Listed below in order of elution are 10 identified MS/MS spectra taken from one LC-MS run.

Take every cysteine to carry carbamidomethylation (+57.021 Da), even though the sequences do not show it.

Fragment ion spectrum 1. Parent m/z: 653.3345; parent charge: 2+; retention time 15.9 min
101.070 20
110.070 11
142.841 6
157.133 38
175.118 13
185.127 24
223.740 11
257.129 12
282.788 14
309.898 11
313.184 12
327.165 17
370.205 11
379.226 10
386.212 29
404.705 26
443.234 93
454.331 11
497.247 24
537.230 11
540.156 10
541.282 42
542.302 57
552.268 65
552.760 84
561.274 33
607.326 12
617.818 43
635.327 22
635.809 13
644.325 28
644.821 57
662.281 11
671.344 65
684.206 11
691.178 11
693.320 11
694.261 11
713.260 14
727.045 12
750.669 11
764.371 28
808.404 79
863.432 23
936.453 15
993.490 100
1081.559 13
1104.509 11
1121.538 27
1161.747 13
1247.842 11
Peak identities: [(175.118, "y1 +R"), (386.212, "y4 +PGG"), (443.234, "y5 +G"), (542.302, "y6 +V"), (671.344, "y7 +E"), (808.404, "y8 +H"), (404.705, "y8^2"), (936.453, "y9 +Q"), (993.490, "y10 +G"), (497.247, "y10^2"), (1121.538, "y11 +Q"), (561.274, "y11^2"), (617.818, "y12^2 +L"), (185.127, "b2 +AL"), (313.184, "b3 +Q"), (370.205, "b4 +G"), (635.327, "b6 +QH"), (764.371, "b7 +E"), (863.432, "b8 +V"), (1104.509, "y11-NH3"), (552.268, "y11-H2O^2"), (552.760, "y11-NH3^2"), (157.133, "a2"), (607.326, "a6"), (644.325, "parent-H2O^2"), (644.821, "parent-NH3^2"), (101.070, "Imm-Q"), (110.070, "Imm-H")]
Peptide candidates:
  ALQGQHEVGPGGR [99%]

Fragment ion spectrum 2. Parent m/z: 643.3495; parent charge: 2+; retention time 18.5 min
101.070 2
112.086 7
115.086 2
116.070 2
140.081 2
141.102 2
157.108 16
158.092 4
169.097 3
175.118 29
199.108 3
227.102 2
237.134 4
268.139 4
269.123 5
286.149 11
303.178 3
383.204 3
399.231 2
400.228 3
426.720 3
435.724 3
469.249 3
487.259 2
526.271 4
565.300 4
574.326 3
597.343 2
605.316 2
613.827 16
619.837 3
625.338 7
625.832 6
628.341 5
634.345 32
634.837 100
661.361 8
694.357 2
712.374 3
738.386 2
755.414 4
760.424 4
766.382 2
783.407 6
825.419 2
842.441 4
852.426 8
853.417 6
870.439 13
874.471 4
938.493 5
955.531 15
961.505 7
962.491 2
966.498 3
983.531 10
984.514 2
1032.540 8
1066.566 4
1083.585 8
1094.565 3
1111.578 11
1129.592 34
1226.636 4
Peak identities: [(175.118, "y1 +R"), (303.178, "y2 +Q"), (574.326, "y5 +ASI"), (661.361, "y6 +S"), (760.424, "y7 +V"), (874.471, "y8 +N"), (961.505, "y9 +S"), (1032.540, "y10 +A"), (1129.592, "y11 +P"), (565.300, "y11^2"), (526.271, "b5"), (625.338, "b6 +V"), (712.374, "b7 +S"), (783.407, "b8 +A"), (870.439, "b9 +S"), (435.724, "b9^2"), (983.531, "b10 +I"), (1111.578, "b11 +Q"), (157.108, "y1-H2O"), (158.092, "y1-NH3"), (286.149, "y2-NH3"), (399.231, "y3-NH3"), (237.134, "b2-NH3"), (694.357, "b7-H2O"), (766.382, "b8-NH3"), (383.204, "b8-H2O^2"), (852.426, "b9-H2O"), (853.417, "b9-NH3"), (426.720, "b9-H2O^2"), (966.498, "b10-NH3"), (1094.565, "b11-NH3"), (597.343, "a6"), (755.414, "a8"), (842.441, "a9"), (955.531, "a10"), (1083.585, "a11"), (634.345, "parent-H2O^2"), (634.837, "parent-NH3^2"), (141.102, "internal PA-CO"), (169.097, "internal PA"), (101.070, "Imm-Q"), (112.086, "Imm-R-NH3")]
Peptide candidates:
  RPASNVSASIQR [99%]

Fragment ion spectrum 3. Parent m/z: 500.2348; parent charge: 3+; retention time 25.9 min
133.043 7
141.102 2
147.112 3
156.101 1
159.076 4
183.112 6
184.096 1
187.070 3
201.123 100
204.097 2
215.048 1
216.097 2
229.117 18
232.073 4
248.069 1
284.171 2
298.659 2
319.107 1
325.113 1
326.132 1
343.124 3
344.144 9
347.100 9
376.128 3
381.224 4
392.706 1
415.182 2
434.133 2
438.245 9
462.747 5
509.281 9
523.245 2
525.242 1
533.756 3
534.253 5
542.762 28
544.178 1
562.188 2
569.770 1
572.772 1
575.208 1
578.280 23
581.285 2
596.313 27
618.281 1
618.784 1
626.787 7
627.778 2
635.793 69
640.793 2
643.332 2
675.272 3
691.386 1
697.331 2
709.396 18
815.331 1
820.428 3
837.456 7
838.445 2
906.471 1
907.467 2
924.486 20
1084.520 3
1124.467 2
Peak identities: [(147.112, "y1 +K"), (284.171, "y2 +H"), (381.224, "y3 +P"), (438.245, "y4 +G"), (509.281, "y5 +A"), (596.313, "y6 +S"), (298.659, "y6^2"), (709.396, "y7 +L"), (837.456, "y8 +Q"), (924.486, "y9 +S"), (462.747, "y9^2"), (1084.520, "y10 +C"), (542.762, "y10^2"), (578.280, "y11^2 +A"), (635.793, "y12^2 +D"), (229.117, "b2 +DL"), (344.144, "b3 +D"), (415.182, "b4 +A"), (575.208, "b5 +C"), (691.386, "y7-H2O"), (820.428, "y8-NH3"), (906.471, "y9-H2O"), (907.467, "y9-NH3"), (533.756, "y10-H2O^2"), (534.253, "y10-NH3^2"), (569.770, "y11-NH3^2"), (626.787, "y12-H2O^2"), (326.132, "b3-H2O"), (201.123, "a2"), (159.076, "internal SA"), (187.070, "internal DA"), (216.097, "internal SQ"), (232.073, "internal AC"), (248.069, "internal CS"), (319.107, "internal ACS"), (347.100, "internal DAC"), (376.128, "internal CSQ"), (434.133, "internal DACS"), (133.043, "Imm-C(cam)")]
Peptide candidates:
  DLDACSQLSAGPHK [99%]

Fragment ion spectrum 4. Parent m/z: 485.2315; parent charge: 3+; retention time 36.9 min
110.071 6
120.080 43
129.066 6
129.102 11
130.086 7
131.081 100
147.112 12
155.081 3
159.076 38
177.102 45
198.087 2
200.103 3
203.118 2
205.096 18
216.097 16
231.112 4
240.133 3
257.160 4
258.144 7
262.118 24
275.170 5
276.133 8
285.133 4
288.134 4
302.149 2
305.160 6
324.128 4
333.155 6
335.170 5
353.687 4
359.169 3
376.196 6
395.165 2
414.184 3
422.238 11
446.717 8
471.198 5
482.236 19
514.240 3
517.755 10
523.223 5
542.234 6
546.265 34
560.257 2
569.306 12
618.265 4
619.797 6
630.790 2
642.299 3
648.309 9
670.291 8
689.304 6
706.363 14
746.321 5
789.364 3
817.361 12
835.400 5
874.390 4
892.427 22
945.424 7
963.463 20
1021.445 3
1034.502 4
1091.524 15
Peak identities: [(147.112, "y1 +K"), (275.170, "y2 +Q"), (422.238, "y3 +F"), (569.306, "y4 +F"), (706.363, "y5 +H"), (353.687, "y5^2"), (835.400, "y6 +E"), (892.427, "y7 +G"), (446.717, "y7^2"), (963.463, "y8 +A"), (482.236, "y8^2"), (1034.502, "y9 +A"), (517.755, "y9^2"), (1091.524, "y10 +G"), (546.265, "y10^2"), (619.797, "y11^2 +F"), (648.309, "y12^2 +G"), (159.076, "b2 +SA"), (216.097, "b3 +G"), (129.102, "y1-H2O"), (130.086, "y1-NH3"), (257.160, "y2-H2O"), (258.144, "y2-NH3"), (198.087, "b3-H2O"), (131.081, "a2"), (129.066, "internal AG"), (177.102, "internal GF-CO"), (200.103, "internal GAA"), (205.096, "internal GF"), (262.118, "internal GFG"), (276.133, "internal FQ"), (285.133, "internal HF"), (324.128, "internal GEH"), (333.155, "internal AGFG"), (395.165, "internal AGEH"), (471.198, "internal GEHF"), (560.257, "internal HFFQ"), (110.071, "Imm-H"), (120.080, "Imm-F")]
Peptide candidates:
  SAGFGAAGEHFFQK [99%]

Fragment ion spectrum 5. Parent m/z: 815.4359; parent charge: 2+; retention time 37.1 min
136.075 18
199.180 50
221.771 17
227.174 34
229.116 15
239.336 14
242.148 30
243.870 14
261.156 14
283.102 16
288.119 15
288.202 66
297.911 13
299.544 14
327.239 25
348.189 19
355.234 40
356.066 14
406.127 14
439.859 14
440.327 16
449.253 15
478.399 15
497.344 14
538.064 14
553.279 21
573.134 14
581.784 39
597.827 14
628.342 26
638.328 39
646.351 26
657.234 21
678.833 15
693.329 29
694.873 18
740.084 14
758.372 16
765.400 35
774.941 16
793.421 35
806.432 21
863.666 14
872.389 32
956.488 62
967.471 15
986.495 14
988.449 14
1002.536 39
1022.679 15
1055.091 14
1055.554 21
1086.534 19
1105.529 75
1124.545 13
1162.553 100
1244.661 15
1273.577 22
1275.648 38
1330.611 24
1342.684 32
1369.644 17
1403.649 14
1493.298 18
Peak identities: [(288.202, "y2 +LR"), (628.342, "y5 +PQD"), (765.400, "y6 +H"), (1105.529, "y10"), (553.279, "y10^2"), (1162.553, "y11 +G"), (581.784, "y11^2"), (1275.648, "y12 +L"), (638.328, "y12^2"), (694.873, "y13^2 +L"), (242.148, "b3 +LGA"), (355.234, "b4 +L"), (1002.536, "b11"), (1342.684, "b14 +PQD"), (327.239, "a4"), (806.432, "parent-H2O^2")]
Peptide candidates:
  LGALLGPGADHPQDLR [90%]

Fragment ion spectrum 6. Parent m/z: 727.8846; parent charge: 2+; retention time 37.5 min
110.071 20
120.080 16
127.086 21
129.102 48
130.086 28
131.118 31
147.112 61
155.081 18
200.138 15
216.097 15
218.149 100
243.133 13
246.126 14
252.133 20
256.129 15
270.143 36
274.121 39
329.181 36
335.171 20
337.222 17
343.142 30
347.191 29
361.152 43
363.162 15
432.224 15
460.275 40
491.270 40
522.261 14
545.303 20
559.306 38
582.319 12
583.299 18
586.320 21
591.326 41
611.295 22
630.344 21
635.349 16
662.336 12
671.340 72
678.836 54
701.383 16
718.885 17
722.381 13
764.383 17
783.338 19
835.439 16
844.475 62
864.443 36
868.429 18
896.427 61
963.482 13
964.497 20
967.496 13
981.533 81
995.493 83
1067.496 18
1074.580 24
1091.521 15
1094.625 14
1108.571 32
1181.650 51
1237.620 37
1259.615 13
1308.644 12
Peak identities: [(147.112, "y1 +K"), (218.149, "y2 +A"), (347.191, "y3 +E"), (460.275, "y4 +L"), (844.475, "y8"), (981.533, "y9 +H"), (491.270, "y9^2"), (1094.625, "y10 +L"), (1181.650, "y11 +S"), (591.326, "y11^2"), (671.340, "y12^2 +C"), (274.121, "b2 +LC"), (361.152, "b3 +S"), (611.295, "b5 +LH"), (783.338, "b7 +DG"), (896.427, "b8 +L"), (995.493, "b9 +V"), (1108.571, "b10 +L"), (1237.620, "b11 +E"), (129.102, "y1-H2O"), (130.086, "y1-NH3"), (200.138, "y2-H2O"), (329.181, "y3-H2O"), (964.497, "y9-NH3"), (582.319, "y11-H2O^2"), (662.336, "y12-H2O^2"), (343.142, "b3-H2O"), (246.126, "a2"), (583.299, "a5"), (868.429, "a8"), (967.496, "a9"), (718.885, "parent-H2O^2"), (243.133, "internal LE"), (110.071, "Imm-H")]
Peptide candidates:
  LCSLHDGLVLEAK [99%]

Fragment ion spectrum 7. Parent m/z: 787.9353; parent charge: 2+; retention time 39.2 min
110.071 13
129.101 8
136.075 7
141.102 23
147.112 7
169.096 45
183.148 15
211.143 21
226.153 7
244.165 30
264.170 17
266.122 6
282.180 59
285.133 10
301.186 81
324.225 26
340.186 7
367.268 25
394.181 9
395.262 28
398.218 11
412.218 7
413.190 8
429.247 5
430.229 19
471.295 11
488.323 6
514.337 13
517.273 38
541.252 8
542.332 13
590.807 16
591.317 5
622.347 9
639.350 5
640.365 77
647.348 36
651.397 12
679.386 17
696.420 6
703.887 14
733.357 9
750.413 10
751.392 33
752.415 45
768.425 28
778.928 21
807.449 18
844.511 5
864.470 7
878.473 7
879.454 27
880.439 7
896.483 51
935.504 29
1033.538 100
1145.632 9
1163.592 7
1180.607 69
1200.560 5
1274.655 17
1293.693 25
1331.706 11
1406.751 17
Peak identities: [(147.112, "y1 +K"), (244.165, "y2 +P"), (301.186, "y3 +G"), (430.229, "y4 +E"), (640.365, "y6 +PL"), (768.425, "y7 +Q"), (896.483, "y8 +Q"), (1033.538, "y9 +H"), (517.273, "y9^2"), (1180.607, "y10 +F"), (590.807, "y10^2"), (1293.693, "y11 +L"), (647.348, "y11^2"), (703.887, "y12^2 +L"), (752.415, "y13^2 +P"), (169.096, "b2 +AP"), (282.180, "b3 +L"), (395.262, "b4 +L"), (542.332, "b5 +F"), (679.386, "b6 +H"), (807.449, "b7 +Q"), (935.504, "b8 +Q"), (1145.632, "b10 +PL"), (1331.706, "b12 +EG"), (129.101, "y1-H2O"), (226.153, "y2-H2O"), (412.218, "y4-H2O"), (622.347, "y6-H2O"), (750.413, "y7-H2O"), (751.392, "y7-NH3"), (878.473, "y8-H2O"), (879.454, "y8-NH3"), (1163.592, "y10-NH3"), (264.170, "b3-H2O"), (141.102, "a2"), (367.268, "a4"), (514.337, "a5"), (651.397, "a6"), (778.928, "parent-H2O^2"), (183.148, "internal PL-CO"), (211.143, "internal PL"), (266.122, "internal HQ"), (285.133, "internal FH"), (324.225, "internal PLL"), (340.186, "internal PLE"), (394.181, "internal HQQ"), (398.218, "internal LFH"), (413.190, "internal FHQ"), (471.295, "internal PLLF"), (541.252, "internal FHQQ"), (110.071, "Imm-H")]
Peptide candidates:
  APLLFHQQPLEGPK [99%]

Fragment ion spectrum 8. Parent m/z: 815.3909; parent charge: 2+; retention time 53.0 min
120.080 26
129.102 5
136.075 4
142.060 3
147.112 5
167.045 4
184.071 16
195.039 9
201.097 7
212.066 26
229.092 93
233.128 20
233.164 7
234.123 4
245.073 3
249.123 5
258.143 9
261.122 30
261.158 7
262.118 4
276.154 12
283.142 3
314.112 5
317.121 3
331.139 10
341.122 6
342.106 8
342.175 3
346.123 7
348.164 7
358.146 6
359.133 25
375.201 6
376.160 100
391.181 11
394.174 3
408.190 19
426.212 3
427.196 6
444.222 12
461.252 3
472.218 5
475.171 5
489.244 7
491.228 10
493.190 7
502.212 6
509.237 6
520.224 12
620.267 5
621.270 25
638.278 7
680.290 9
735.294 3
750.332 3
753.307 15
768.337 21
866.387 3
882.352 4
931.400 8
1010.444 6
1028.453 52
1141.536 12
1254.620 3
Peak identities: [(147.112, "y1 +K"), (276.154, "y2 +E"), (391.181, "y3 +D"), (520.224, "y4 +E"), (621.270, "y5 +T"), (768.337, "y6 +F"), (931.400, "y7 +Y"), (1028.453, "y8 +P"), (1141.536, "y9 +L"), (1254.620, "y10 +L"), (229.092, "b2 +NN"), (376.160, "b3 +F"), (489.244, "b4 +L"), (129.102, "y1-H2O"), (258.143, "y2-H2O"), (502.212, "y4-H2O"), (750.332, "y6-H2O"), (1010.444, "y8-H2O"), (212.066, "b2-NH3"), (358.146, "b3-H2O"), (359.133, "b3-NH3"), (472.218, "b4-NH3"), (201.097, "a2"), (348.164, "a3"), (461.252, "a4"), (233.128, "internal PY-CO"), (233.164, "internal FL-CO"), (234.123, "internal NF-CO"), (249.123, "internal FT"), (261.122, "internal PY"), (261.158, "internal FL"), (262.118, "internal NF"), (346.123, "internal TED"), (375.201, "internal NFL"), (408.190, "internal PYF"), (493.190, "internal FTED"), (509.237, "internal PYFT"), (638.278, "internal PYFTE"), (753.307, "internal PYFTED"), (120.080, "Imm-F"), (136.075, "Imm-Y")]
Peptide candidates:
  NNFLLPYFTEDEK [99%]

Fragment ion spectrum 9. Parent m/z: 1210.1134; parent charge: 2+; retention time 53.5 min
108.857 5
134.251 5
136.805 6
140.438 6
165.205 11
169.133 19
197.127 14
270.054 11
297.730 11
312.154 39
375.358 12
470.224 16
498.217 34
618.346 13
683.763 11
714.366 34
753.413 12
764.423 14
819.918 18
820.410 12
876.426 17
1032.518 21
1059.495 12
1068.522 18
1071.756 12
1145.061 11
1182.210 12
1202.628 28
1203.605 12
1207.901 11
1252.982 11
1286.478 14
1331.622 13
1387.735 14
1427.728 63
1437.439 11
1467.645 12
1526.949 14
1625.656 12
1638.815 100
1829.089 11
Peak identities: [(618.346, "y5"), (876.426, "y7 +EE"), (1032.518, "y9 +GV"), (1202.628, "y11 +GL"), (1427.728, "y14 +PGA"), (714.366, "y14^2"), (1638.815, "y16 +PN"), (819.918, "y16^2"), (1068.522, "y21^2"), (1387.735, "b15"), (169.133, "internal PV-CO"), (197.127, "internal PV"), (312.154, "internal PVD"), (498.217, "internal PVDGE")]
Peptide candidates:
  GLLPVDGEPNPGAGLGVEEGLLCR [90%]

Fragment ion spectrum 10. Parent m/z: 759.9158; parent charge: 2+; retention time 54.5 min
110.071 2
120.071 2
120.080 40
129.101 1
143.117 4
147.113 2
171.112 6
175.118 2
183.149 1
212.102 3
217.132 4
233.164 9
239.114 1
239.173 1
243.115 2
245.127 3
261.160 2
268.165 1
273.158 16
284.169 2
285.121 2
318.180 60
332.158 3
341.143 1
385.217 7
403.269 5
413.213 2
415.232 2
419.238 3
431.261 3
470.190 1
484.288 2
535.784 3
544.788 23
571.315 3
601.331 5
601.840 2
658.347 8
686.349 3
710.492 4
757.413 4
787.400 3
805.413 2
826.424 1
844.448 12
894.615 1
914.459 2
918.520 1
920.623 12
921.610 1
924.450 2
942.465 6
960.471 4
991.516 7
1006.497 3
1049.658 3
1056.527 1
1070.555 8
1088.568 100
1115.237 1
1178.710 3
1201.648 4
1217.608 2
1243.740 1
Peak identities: [(147.113, "y1 +K"), (284.169, "y2 +H"), (385.217, "y3 +T"), (484.288, "y4 +V"), (571.315, "y5 +S"), (658.347, "y6 +S"), (757.413, "y7 +V"), (844.448, "y8 +S"), (991.516, "y9 +F"), (1088.568, "y10 +P"), (544.788, "y10^2"), (1201.648, "y11 +I"), (601.331, "y11^2"), (171.112, "b2 +GL"), (318.180, "b3 +F"), (431.261, "b4 +I"), (129.101, "y1-H2O"), (1070.555, "y10-H2O"), (535.784, "y10-H2O^2"), (143.117, "a2"), (403.269, "a4"), (217.132, "internal PF-CO"), (233.164, "internal LF-CO"), (239.114, "internal TH"), (245.127, "internal PF"), (261.160, "internal LF"), (332.158, "internal PFS"), (110.071, "Imm-H"), (120.080, "Imm-F")]
Peptide candidates:
  GLFIPFSVSSVTHK [99%]

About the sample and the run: Conditions of this sample: run type: standard. Fragmentation = HCD. No biological sample was used; the peptides were synthesised.